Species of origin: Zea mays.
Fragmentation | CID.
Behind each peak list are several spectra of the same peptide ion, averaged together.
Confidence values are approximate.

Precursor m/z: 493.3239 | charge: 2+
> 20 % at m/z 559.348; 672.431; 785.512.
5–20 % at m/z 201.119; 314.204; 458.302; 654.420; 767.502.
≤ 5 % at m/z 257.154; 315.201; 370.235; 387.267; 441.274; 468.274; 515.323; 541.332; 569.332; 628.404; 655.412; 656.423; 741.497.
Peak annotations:
387.267: y3
458.302: y4
559.348: y5
672.431: y6
785.512: y7
201.119: b2
314.204: b3
257.154: y2-NH3
370.235: y3-NH3
441.274: y4-NH3
541.332: y5-H2O
654.420: y6-H2O
655.412: y6-NH3
767.502: y7-H2O
656.423: y6-NH3 iso1
Ranking: {"SLLLTALVR": 0.99}
Molecular formula: C45H84N12O12; Monoisotopic mass: 984.6332 Da; Bond coverage: 5 of 8; Order not shown by the fragments: S1-L2, L7-R9